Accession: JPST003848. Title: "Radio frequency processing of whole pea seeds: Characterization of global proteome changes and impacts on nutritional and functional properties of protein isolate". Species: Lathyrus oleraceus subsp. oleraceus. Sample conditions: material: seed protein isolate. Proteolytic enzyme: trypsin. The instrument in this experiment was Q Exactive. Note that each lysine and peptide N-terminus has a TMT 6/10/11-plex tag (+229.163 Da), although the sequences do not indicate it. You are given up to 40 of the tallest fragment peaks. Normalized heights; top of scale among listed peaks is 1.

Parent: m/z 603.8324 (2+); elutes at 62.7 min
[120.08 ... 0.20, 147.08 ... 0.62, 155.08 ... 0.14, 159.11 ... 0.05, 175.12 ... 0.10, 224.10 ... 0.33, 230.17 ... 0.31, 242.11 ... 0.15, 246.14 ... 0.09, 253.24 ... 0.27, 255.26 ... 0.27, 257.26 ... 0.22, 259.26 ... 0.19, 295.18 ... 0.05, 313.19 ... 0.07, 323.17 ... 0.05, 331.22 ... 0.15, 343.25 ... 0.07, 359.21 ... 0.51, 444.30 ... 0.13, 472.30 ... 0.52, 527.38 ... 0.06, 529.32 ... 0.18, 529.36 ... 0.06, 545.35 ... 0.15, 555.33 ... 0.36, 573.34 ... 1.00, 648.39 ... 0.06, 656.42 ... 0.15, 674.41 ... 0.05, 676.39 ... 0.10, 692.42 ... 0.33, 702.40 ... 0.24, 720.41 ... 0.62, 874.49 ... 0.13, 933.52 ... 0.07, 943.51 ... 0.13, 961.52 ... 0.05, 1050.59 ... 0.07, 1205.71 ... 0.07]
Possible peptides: {"ELTFPGSVQ": "99%"}
PTMs: only the fixed ones; Explained intensity: 75%; Cleavages seen: 7 of 8; Order taken from the database: P5-G6
Fragment annotation: [(147.08, "y1"), (246.14, "y2"), (359.21, "b1"), (472.30, "b2"), (573.34, "b3"), (720.41, "b4"), (874.49, "b6"), (961.52, "b7"), (555.33, "b3-H2O"), (702.40, "b4-H2O"), (943.51, "b7-H2O"), (331.22, "a1"), (444.30, "a2"), (545.35, "a3"), (692.42, "a4"), (933.52, "a7"), (155.08, "int PG"), (224.10, "int PGS-H2O"), (242.11, "int PGS"), (120.08, "Imm-F"), (230.17, "tag ion")]